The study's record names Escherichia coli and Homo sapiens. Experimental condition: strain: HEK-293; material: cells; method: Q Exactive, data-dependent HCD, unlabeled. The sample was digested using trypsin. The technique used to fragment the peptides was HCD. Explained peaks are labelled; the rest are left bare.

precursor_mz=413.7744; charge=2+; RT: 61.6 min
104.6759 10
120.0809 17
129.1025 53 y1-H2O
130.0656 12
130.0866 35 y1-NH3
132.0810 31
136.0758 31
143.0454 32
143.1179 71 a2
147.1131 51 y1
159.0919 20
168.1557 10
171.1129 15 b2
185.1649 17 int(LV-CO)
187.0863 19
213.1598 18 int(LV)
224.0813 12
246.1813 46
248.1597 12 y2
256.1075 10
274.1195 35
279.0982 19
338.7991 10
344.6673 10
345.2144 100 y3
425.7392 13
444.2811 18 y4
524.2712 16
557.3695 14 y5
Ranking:
- GLVLVPTK, 99%
Chemical formula: C39H71N9O10; Monoisotopic mass: 825.5324 Da; Intensity explained: 54%; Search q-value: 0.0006; Protein match: Probable ATP-dependent RNA helicase DDX56 (DDX56, Q9NY93); Position in protein: 85-92; Organism: Homo sapiens; Order taken from the database: G1-L2